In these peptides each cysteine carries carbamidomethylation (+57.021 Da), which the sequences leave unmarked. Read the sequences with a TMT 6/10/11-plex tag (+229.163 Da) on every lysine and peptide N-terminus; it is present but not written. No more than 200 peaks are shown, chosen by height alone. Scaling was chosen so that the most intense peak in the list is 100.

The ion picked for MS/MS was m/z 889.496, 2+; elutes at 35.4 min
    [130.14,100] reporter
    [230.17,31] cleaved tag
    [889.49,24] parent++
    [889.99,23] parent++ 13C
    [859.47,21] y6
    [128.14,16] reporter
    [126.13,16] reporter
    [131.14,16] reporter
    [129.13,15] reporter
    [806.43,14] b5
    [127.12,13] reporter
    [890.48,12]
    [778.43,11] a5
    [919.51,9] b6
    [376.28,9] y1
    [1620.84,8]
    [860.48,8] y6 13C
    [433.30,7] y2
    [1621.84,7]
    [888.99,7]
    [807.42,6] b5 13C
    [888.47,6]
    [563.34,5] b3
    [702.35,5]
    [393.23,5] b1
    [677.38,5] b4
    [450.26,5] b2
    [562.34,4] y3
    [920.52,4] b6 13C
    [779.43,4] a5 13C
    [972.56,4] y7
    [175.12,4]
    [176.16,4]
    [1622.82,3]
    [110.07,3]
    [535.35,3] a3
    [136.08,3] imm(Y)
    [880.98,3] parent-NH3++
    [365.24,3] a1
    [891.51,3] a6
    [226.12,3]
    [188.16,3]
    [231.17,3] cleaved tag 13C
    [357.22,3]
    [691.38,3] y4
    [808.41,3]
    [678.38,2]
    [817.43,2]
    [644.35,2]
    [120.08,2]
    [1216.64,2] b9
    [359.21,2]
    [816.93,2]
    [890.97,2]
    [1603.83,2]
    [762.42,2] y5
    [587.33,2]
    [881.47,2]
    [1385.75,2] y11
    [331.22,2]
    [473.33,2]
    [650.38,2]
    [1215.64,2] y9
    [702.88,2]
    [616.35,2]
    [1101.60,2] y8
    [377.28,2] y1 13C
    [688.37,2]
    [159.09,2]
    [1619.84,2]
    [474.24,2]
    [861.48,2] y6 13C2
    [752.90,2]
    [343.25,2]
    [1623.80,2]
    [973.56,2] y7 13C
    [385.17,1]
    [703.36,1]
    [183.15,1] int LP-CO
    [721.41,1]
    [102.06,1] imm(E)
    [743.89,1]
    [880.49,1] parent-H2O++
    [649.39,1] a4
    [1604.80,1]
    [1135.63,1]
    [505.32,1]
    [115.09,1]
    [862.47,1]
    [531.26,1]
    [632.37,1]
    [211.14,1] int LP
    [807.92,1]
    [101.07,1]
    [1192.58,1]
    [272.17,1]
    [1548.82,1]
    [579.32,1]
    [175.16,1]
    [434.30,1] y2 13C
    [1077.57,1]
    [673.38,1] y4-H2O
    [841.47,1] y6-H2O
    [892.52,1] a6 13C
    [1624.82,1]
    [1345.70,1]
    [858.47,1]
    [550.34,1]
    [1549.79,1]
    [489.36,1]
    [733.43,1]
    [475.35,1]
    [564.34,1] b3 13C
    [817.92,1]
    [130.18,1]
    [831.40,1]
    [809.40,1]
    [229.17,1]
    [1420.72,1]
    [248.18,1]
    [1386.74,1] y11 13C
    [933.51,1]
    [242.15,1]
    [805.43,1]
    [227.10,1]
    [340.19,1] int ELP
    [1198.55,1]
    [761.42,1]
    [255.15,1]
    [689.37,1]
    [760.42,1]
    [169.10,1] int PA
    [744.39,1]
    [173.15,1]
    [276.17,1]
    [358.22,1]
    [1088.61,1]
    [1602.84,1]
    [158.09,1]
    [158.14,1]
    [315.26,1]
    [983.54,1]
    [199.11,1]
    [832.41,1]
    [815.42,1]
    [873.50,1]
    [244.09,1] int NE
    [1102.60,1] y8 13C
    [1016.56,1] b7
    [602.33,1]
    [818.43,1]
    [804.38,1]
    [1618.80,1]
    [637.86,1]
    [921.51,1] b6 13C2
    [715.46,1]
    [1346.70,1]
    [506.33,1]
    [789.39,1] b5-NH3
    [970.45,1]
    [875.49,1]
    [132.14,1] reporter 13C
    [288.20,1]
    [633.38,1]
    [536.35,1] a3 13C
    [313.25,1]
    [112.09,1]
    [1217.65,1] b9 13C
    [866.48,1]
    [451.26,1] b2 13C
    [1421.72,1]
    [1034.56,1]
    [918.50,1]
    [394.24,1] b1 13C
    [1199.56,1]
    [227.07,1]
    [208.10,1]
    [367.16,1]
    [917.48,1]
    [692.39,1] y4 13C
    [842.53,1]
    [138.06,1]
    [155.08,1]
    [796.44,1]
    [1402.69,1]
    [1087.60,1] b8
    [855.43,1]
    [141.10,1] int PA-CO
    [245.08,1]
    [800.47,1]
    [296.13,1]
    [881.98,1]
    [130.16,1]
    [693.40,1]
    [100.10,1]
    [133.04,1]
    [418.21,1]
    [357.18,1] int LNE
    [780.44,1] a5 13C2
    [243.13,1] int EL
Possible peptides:
1. YGLNELPAEEGK 99%
Modified residues: only the fixed ones | Theoretical neutral mass: 1776.9664 Da | Explained intensity: 69% | Backbone bonds with an ion: 11 of 11 | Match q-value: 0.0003 | Observed mass: 1776.977 Da | Order not shown by the fragments: none
Further peaks fit a co-eluting peptide: EIDDSVLGQTGPYR/2 at m/z 889.96, with 175.12 y1, 587.33 b3, 702.35 b4, 1077.57 y10, 1420.72 y13, 1604.80 b13

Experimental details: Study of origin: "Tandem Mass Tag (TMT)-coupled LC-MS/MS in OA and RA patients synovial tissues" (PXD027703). The sample is from Homo sapiens. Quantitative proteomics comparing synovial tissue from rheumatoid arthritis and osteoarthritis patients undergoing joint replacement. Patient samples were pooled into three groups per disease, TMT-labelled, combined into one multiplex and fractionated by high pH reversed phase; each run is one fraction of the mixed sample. Sample conditions: run type: fraction series; material: synovial tissue; mixed groups: rheumatoid arthritis pools and osteoarthritis pools; extract: high pH reversed-phase peptide fraction. For digestion, trypsin was used. Mass spectrometer: Q Exactive. Fragmentation method: HCD.